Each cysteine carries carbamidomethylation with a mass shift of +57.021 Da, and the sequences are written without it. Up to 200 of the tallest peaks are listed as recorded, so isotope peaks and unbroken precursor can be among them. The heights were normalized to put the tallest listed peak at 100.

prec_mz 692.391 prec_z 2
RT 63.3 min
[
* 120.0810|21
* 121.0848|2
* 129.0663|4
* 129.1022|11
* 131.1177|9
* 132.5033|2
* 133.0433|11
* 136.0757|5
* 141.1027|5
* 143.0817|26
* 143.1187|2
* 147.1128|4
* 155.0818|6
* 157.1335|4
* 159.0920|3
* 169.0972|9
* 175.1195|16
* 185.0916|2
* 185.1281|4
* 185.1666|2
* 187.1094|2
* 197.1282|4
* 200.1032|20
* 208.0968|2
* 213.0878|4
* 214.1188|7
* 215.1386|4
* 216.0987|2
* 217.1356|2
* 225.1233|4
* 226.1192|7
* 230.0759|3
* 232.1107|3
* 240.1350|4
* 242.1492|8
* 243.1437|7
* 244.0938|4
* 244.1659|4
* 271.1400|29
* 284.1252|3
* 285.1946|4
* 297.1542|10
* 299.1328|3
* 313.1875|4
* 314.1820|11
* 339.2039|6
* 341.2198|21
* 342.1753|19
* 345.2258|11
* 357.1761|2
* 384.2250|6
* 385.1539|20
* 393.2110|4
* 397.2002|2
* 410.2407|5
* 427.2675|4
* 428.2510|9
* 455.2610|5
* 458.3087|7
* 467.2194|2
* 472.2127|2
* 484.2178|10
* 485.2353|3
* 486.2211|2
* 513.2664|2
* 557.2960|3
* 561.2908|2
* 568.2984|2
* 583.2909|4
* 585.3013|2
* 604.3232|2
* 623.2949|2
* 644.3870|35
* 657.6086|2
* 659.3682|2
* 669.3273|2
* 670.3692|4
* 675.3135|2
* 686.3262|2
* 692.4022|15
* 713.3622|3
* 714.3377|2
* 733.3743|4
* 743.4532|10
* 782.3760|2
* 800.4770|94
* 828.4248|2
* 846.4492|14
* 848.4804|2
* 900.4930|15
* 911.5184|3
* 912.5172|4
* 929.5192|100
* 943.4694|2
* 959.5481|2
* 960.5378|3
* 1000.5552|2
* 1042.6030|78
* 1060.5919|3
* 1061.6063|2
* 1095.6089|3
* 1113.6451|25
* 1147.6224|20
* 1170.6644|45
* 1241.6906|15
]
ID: AAAGALEGVWLAVR (confidence 0.99)
Modifications: none | Backbone bonds with an ion: 11 of 13 | Taxon: Homo sapiens | Precursor neutral mass: 1382.767 Da
Annotated peaks: y1 175.1195 | y3 345.2258 | y4 458.3087 | y5 644.3870 | y6 743.4532 | y7 800.4770 | y8 929.5192 | y9 1042.6030 | y10 1113.6451 | y11 1170.6644 | y12 1241.6906 | b2 143.0817 | b3 214.1188 | b4 271.1400 | b5 342.1753 | b6 455.2610 | y8-H2O 911.5184 | a4 243.1437 | a5 314.1820 | a6 427.2675 | internal AG 129.0663 | internal AL-CO 157.1335 | internal AL 185.1281 | internal AAG 200.1032 | internal GAL 242.1492 | internal AGAL 313.1875 | imm. W 159.0920

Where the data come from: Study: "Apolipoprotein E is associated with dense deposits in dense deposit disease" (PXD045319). In terms of species, the sample is from Homo sapiens. Recorded for this sample: material: laser-microdissected glomeruli (FFPE kidney biopsy). The protein sample was treated with trypsin for digestion.